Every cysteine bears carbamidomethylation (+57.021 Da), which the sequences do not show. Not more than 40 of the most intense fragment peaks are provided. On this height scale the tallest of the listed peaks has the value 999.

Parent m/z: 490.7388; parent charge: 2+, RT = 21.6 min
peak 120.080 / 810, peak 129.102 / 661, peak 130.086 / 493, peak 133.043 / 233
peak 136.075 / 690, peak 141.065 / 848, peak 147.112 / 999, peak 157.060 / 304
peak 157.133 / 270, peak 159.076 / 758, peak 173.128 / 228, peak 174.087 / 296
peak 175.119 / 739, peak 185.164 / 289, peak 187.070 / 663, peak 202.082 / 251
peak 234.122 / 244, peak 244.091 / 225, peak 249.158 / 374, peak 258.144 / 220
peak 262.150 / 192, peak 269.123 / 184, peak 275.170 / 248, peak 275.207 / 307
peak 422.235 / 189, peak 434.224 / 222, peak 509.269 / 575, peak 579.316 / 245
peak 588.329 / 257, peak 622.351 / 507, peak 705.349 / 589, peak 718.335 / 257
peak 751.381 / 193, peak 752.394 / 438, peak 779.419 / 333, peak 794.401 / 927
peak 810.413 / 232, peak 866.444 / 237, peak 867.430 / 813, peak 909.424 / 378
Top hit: ADGDLSFQK - near certain, 99%
Calculated monoisotopic mass: 979.4611 Da
Error: +2.0 ppm
Cleavages seen: 8 of 8
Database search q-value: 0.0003
From protein: Tyrosine protein-kinase src-1 (src-1, G5EE56)
Position in protein: 86-94
Species: Caenorhabditis elegans
Identified fragments: 147.112 = y1; 794.401 = y7; 120.080 = imm F; 159.076 = a2; 187.070 = b2; 129.102 = y1-H2O; 509.269 = y4; 622.351 = y5; 130.086 = y1-NH3; 909.424 = y8; 275.170 = y2; 244.091 = b3; 258.144 = y2-NH3; 422.235 = y3

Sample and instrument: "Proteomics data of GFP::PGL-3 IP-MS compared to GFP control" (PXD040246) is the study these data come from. Source organism: Caenorhabditis elegans. Embryo extracts incubated with GFP-Trap beads, washed, boiled in SDS buffer, SDS-PAGE and in-gel digestion; nanoLC (C18, 73-min gradient) on Orbitrap Exploris 480 with FAIMS Pro (CV -45/-65), DDA, label-free quantification. Digested with trypsin. Instrument and fragmentation method: Orbitrap Exploris 480, HCD.